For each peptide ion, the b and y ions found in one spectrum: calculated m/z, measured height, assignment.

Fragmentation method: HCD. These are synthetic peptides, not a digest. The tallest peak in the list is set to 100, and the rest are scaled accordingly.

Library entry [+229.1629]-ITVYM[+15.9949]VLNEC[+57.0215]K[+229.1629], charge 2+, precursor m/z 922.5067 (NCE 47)
444.302: 100 = b2
343.254: 90 = b1
543.370: 51 = b3
706.434: 39 = b4
376.276: 29 = y1
536.306: 28 = y2
665.349: 12 = y3
779.392: 11 = y4
892.476: 7 = y5
853.469: 3 = b5
991.544: 3 = y6

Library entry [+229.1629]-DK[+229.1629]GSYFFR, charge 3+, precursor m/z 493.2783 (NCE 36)
505.290: 100 = b5++
578.824: 91 = b6++
175.119: 84 = y1
567.319: 51 = y7++
423.758: 43 = b4++
652.358: 36 = b7++
345.197: 25 = b1
776.373: 15 = y6
322.187: 9 = y2
632.319: 9 = y4
469.256: 8 = y3
351.731: 6 = b2++
380.242: 6 = b3++
719.351: 6 = y5
1009.572: 4 = b5
1156.640: 4 = b6

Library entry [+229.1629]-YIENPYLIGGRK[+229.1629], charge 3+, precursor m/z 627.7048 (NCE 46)
749.403: 100 = b4
635.360: 61 = b3
393.234: 56 = b1
506.318: 34 = b2
376.276: 29 = y1
1132.704: 18 = y8
646.420: 11 = y4
759.504: 11 = y5
566.856: 9 = y8++
872.588: 8 = y6
1009.519: 7 = b6
846.456: 6 = b5
1035.651: 5 = y7
1246.747: 5 = y9
1375.790: 4 = y10
323.714: 3 = y4++
436.798: 2 = y6++
589.398: 2 = y3
623.877: 2 = y9++
688.398: 2 = y10++
744.940: 2 = y11++
1122.603: 2 = b7
380.256: 1 = y5++
532.377: 1 = y2
1349.730: 1 = b10

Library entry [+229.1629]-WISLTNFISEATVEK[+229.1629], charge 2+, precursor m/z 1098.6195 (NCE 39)
416.250: 100 = b1
376.276: 75 = y1
529.334: 60 = b2
616.366: 51 = b3
992.546: 50 = y7
505.318: 46 = y2
944.540: 35 = b6
705.434: 34 = y4
1091.609: 34 = b7
729.450: 30 = b4
830.497: 29 = b5
604.387: 25 = y3
776.472: 25 = y5
1204.693: 20 = b8
1105.630: 15 = y8
1366.742: 15 = y10
1667.905: 15 = y13
1420.767: 12 = b10
905.514: 11 = y6
1467.789: 11 = y11
1291.725: 10 = b9

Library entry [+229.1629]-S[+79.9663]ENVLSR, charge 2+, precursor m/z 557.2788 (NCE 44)
175.119: 100 = y1
588.346: 14 = y5
262.151: 10 = y2
375.235: 9 = y3
640.254: 9 = b3
739.323: 7 = b4
717.389: 6 = y6
474.303: 5 = y4
397.169: 3 = b1

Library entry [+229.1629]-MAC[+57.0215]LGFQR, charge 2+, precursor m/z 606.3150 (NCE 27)
175.119: 100 = y1
762.384: 90 = b5
361.211: 66 = b1
909.452: 55 = b6
851.419: 51 = y7
705.363: 38 = b4
1037.511: 38 = b7
592.278: 31 = b3
432.248: 23 = b2
780.382: 23 = y6

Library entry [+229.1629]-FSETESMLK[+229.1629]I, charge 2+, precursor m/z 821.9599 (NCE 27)
756.413: 100 = b9++
377.239: 33 = b1
489.360: 25 = y2
820.516: 25 = y5
593.313: 22 = b3
1266.681: 13 = y9
464.271: 11 = b2
1041.476: 11 = b7
1050.607: 11 = y7
602.444: 10 = y3
694.361: 9 = b4
1154.560: 9 = b8
910.436: 8 = b6
949.559: 7 = y6
733.484: 6 = y4
1179.649: 4 = y8

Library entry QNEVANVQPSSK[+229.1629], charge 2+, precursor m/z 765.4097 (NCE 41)
647.393: 100 = y4
372.151: 22 = b3
243.109: 17 = b2
376.276: 17 = y1
463.308: 17 = y2
550.340: 16 = y3
775.451: 12 = y5
874.520: 5 = y6
1059.600: 4 = y8
988.562: 3 = y7

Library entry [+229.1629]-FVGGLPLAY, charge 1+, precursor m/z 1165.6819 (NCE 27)
703.434: 100 = b5
984.608: 27 = b8
913.571: 19 = b7
590.350: 17 = b4
476.307: 12 = b2
377.239: 6 = b1
463.255: 6 = y4
533.328: 5 = b3
800.487: 3 = b6
789.451: 2 = y8

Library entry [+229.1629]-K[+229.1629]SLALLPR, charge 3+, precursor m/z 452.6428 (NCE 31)
486.336: 100 = b5++
542.878: 78 = b6++
429.794: 53 = b4++
394.276: 23 = b3++
175.119: 22 = y1
569.377: 21 = y5
769.493: 17 = y7
337.734: 15 = b2++
294.218: 14 = b1++
272.172: 10 = y2
498.340: 9 = y4
682.461: 7 = y6
385.256: 5 = y3
971.665: 5 = b5
1084.749: 2 = b6
587.428: 1 = b1

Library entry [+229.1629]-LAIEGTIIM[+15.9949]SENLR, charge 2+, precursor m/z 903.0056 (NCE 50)
343.254: 100 = b1
414.291: 88 = b2
175.119: 58 = y1
527.375: 28 = b3
713.440: 22 = b5
656.418: 20 = b4
531.289: 17 = y4
814.487: 17 = b6
402.246: 14 = y3
288.203: 10 = y2
618.321: 8 = y5
927.571: 3 = b7

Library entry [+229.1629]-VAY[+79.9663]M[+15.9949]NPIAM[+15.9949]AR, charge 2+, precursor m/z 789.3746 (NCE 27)
329.239: 100 = b1
175.119: 31 = y1
464.229: 31 = y4
674.365: 27 = y6
904.384: 27 = b5
1249.510: 26 = y10
1114.521: 22 = b7
246.156: 18 = y2
400.276: 18 = b2
393.191: 15 = y3
1403.630: 7 = b10
1332.593: 5 = b9
1178.473: 4 = y9

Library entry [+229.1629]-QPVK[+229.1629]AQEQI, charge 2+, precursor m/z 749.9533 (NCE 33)
358.229: 100 = b1
1141.678: 76 = y8
620.377: 54 = b7++
684.406: 50 = b8++
555.855: 23 = b6++
456.308: 16 = b4++
571.343: 13 = y8++
491.826: 10 = b5++
945.557: 8 = y6
554.350: 7 = b3
911.608: 4 = b4
260.160: 3 = y2
982.645: 3 = b5
1110.703: 3 = b6
455.282: 2 = b2
1044.625: 2 = y7
1239.746: 2 = b7